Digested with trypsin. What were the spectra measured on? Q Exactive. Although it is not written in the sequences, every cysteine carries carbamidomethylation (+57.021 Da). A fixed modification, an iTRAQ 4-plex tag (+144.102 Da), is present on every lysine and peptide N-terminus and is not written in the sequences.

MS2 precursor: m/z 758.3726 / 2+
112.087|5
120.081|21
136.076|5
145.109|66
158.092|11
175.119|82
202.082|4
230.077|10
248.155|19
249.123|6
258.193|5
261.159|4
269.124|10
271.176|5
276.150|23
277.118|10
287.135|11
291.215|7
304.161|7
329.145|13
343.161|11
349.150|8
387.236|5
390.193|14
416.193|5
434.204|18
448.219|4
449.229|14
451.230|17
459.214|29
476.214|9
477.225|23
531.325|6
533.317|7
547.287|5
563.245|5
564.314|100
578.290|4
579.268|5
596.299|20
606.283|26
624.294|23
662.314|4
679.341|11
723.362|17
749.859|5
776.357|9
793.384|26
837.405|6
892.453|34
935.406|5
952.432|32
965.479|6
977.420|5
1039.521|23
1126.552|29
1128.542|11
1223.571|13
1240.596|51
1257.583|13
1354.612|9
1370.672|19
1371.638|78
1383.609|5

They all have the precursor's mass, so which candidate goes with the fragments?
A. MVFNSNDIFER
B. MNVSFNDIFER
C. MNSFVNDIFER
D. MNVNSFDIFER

The answer is C, MNSFVNDIFER.

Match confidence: 99%
Peak identities:
- y1 +R, 175.119
- y2 +E, 304.161
- y3 +F, 451.230
- y4 +I, 564.314
- y5 +D, 679.341
- y6 +N, 793.384
- y7 +V, 892.453
- y8 +F, 1039.521
- y9 +S, 1126.552
- y10 +N, 1240.596
- b1 +M, 276.150
- b2 +N, 390.193
- b3 +S, 477.225
- b4 +F, 624.294
- b5 +V, 723.362
- b6 +N, 837.405
- b7 +D, 952.432
- y1-NH3, 158.092
- y2-NH3, 287.135
- y3-NH3, 434.204
- y4-NH3, 547.287
- y5-NH3, 662.314
- y6-NH3, 776.357
- y10-NH3, 1223.571
- b3-H2O, 459.214
- b4-H2O, 606.283
- b7-NH3, 935.406
- a1, 248.155
- a3, 449.229
- a4, 596.299
- prec-NH3++, 749.859
- NS internal, 202.082
- ND internal, 230.077
- FE-CO internal, 249.123
- IF internal, 261.159
- FE internal, 277.118
- VND internal, 329.145
- NDI internal, 343.161
- NSF internal, 349.150
- NSFV internal, 448.219
- FVND internal, 476.214
- immonium R-NH3, 112.087
- immonium F, 120.081
- whole tag, 145.109